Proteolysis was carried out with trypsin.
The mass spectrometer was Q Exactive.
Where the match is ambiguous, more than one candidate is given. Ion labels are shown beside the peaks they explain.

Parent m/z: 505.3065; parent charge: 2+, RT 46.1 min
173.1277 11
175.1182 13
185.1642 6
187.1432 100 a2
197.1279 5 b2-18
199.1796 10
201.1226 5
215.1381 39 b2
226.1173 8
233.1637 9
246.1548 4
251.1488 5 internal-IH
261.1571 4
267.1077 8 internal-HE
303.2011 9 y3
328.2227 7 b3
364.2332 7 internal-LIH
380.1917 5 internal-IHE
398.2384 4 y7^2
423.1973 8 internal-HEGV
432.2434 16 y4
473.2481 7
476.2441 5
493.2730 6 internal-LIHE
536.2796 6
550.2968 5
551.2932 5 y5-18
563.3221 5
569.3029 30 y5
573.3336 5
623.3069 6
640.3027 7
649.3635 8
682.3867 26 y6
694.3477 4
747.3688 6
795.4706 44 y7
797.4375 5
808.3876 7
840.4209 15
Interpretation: TLLIHEGVK (near certain, 99%)
Calculated monoisotopic mass: 1008.5968 Da | Error: +1.6 ppm | Intensity explained: 67% | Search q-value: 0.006 | Residues whose order the peaks leave open: T1-L2, G7-K9